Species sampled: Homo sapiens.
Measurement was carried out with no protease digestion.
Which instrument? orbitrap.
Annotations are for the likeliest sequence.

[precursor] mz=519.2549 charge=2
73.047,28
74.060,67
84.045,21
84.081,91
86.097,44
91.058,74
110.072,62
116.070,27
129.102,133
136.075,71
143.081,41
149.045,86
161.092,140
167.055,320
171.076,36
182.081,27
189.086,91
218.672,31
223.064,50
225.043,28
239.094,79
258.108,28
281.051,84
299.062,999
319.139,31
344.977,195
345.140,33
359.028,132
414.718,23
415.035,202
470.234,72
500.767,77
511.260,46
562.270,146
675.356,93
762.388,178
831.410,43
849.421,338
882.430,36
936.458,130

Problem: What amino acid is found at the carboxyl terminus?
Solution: Tyrosine (Y)

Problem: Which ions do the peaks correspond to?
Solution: 182.08 y1 | 319.14 y2 | 562.27 y4 | 675.36 y5 | 762.39 y6 | 849.42 y7 | 936.46 y8 | 189.09 b2 | 831.41 y7-H2O | 171.08 b2-H2O | 258.11 b3-H2O | 345.14 b4-H2O | 74.06 a1 | 161.09 a2 | 86.10 immonium L/I | 110.07 immonium H | 136.08 immonium Y

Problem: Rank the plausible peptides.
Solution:
#1 TSSSISRHY [almost certain]